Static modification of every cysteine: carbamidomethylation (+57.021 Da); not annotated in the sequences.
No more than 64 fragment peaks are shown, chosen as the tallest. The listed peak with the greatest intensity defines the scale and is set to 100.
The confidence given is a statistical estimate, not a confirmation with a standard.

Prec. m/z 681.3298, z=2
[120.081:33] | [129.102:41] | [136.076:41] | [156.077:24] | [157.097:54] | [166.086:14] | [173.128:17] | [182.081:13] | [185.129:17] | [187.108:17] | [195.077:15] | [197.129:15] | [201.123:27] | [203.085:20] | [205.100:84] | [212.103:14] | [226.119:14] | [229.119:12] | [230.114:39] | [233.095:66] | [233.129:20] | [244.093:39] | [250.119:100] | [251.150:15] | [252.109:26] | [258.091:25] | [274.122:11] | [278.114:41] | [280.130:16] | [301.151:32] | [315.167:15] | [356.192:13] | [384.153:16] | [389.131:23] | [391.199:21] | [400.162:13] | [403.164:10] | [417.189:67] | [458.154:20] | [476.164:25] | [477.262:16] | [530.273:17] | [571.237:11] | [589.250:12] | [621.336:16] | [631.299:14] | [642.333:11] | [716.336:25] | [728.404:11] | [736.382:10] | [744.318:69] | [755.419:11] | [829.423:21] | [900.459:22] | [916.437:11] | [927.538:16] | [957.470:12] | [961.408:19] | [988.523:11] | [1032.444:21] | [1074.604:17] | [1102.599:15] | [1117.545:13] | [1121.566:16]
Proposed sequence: TMTQALADIHNF
Chance of being right: 99%
Runners-up: -
Mods: none
Monoisotopic mass: 1360.6445 Da
Precursor mass error: +0.4 ppm
Backbone bonds with an ion: 8 of 11
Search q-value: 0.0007
From protein: Serine protease K12H4.7 (C26B9.5, Q18198)
Species: Caenorhabditis elegans
Peptide ends: one end was not made by the enzyme
Assignments: 166.086 is y1; 280.130 is y2; 417.189 is y3; 530.273 is y4; 716.336 is y6; 829.423 is y7; 900.459 is y8; 233.095 is b2; 400.162 is y3-NH3; 205.100 is a2; 301.151 is internal TQA; 120.081 is F immonium

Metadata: organism=Caenorhabditis elegans. Experimental condition: strain: syp-4::ha(ie29); gfp::cosa-1(meIs8); genotype: HA-tagged SYP-4, GFP-tagged COSA-1; material: meiotic nuclei from germline; time: young adult (48 hours after L1); medium: peptone-enriched nematode growth medium with E. coli OP50; treatment: bait: anti-HA antibody (SYP-4::HA); extract: anti-HA immunoprecipitation, in-gel digestion. The protein sample was treated with chymotrypsin for digestion.